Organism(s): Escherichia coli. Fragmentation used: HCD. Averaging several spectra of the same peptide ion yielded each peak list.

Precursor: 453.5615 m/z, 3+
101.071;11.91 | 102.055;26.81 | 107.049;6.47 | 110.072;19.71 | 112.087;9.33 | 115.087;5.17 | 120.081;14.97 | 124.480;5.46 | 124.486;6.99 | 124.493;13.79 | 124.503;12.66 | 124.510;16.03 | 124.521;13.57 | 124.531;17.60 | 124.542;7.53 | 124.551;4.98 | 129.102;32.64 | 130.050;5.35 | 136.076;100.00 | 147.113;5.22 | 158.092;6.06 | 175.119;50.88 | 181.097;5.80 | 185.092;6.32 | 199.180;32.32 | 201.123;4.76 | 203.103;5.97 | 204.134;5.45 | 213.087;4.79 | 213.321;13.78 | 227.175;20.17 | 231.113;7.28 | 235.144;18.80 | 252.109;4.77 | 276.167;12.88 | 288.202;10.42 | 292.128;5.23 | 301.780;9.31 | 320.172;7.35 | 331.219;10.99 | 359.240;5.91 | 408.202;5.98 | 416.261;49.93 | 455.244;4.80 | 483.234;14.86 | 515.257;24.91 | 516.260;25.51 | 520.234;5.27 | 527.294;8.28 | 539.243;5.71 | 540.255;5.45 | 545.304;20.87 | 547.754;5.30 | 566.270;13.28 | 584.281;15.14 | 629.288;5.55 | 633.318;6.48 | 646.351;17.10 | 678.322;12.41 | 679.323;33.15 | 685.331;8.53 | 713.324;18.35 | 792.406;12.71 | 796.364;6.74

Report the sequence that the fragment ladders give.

Precursor m/z 453.5615, charge 3+, neutral mass 1357.663 Da.

Start at 19.018 (water plus a proton) and follow the y series from the C-terminus:
y1 175.119: +156.101 = R
y2 288.202: +113.083 = L/I
y3 359.240: +71.038 = A
y4 416.261: +57.021 = G
y5 545.304: +129.043 = E
y6 646.351: +101.047 = T
From the end of the y ladder to the whole peptide (MH+): 712.32 = residues left unassigned

Reading the b ions from the N-terminus, with a proton (1.007) as the start:
b2 320.172: +319.165 = a gap that may be R + Y (this step gives no order)
b3 483.234: +163.062 = Y
b4 584.281: +101.047 = T
b5 713.324: +129.043 = E

So far the sequence reads <gap 319.165>YTETEGALR, with masses in place of the unread parts. I and L are not distinguished.

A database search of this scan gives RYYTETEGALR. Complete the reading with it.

The gap of 319.165 is RY, calculated 319.164.
Peptide mass: 1357.663 Da (calculated).

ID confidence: 99%
Marked peaks: 136.076 imm. Y; 175.119 y1; 416.261 y4; 102.055 imm. E; 545.304 y5; 713.324 b5; 646.351 y6; 584.281 b4; 483.234 b3; 566.270 b4-H2O; 288.202 y2; 112.087 imm. R-NH3; 685.331 a5; 527.294 y5-H2O; 320.172 b2; 796.364 b6-H2O; 158.092 y1-NH3; 359.240 y3; 455.244 a3